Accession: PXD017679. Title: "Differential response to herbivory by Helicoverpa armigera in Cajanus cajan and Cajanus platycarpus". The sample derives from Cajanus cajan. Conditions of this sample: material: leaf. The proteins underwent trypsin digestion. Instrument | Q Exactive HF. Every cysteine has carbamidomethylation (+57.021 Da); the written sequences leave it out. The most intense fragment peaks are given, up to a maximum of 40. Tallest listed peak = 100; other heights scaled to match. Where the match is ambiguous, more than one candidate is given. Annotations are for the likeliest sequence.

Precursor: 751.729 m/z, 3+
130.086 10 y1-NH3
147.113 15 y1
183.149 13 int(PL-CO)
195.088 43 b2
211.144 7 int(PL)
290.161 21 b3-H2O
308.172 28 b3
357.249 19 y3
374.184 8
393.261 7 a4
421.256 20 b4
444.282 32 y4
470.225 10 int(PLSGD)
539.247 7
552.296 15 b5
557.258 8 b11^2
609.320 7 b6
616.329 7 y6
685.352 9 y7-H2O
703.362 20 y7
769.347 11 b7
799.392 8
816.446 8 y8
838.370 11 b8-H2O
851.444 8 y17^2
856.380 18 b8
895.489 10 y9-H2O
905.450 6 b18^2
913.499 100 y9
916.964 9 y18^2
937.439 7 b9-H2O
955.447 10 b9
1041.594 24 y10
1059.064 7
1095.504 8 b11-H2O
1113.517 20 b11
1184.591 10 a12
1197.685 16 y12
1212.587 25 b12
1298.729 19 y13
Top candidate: HGLIMGCSVTGVKPLSGDSPLK (firm, 99%)
Elemental formula: C97H165N27O30S2; Bonds covered: 18 of 21; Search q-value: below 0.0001; From protein: MPBQ/MBSQ family SAM-binding methyltransferase profile domain-containing protein (KK1_020968, A0A151UBL4); Protein positions: 270-291; Species: Cajanus cajan; Neutral mass: 2252.165 Da